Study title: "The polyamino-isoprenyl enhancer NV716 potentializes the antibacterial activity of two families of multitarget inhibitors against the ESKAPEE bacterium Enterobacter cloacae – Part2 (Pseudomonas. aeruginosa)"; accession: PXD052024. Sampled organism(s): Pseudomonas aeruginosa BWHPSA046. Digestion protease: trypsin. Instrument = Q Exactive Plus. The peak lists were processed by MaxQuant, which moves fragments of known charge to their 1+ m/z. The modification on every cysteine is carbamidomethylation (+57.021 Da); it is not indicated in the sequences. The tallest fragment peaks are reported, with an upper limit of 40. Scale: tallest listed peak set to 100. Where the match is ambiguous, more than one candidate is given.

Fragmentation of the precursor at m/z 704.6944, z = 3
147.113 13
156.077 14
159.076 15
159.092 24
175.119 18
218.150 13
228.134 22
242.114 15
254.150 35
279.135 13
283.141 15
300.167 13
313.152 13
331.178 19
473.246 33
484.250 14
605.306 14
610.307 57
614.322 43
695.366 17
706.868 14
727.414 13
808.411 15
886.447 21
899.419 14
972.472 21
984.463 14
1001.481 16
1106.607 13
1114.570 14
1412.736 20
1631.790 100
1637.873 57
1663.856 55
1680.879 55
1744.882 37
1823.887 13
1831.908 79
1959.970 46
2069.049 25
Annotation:
175.119 y1
473.246 y4
610.307 y5
886.447 y7
1001.481 y8
1114.570 y9
614.322 y10^2
1412.736 y13
706.868 y13^2
1680.879 y15
159.076 b2
1823.887 b17
984.463 y8-NH3
1663.856 y15-NH3
254.150 b3-H2O
605.306 b12-NH3^2
300.167 internal-K(+43.01)GA
Proposed sequence: GTLCPK(+43.01)GAGLLDYIHSPNR (90%)
Modified residues: carbamylation on K6 | Monoisotopic mass: 2111.0582 Da | Precursor mass error: +1.5 ppm | Bond coverage: 11 of 18 | Protein's organism: Pseudomonas aeruginosa | Order not fixed by the main ion series: G1-T2, L3-C4, P5-K6, G7-G9, Y13-I14, S16-P17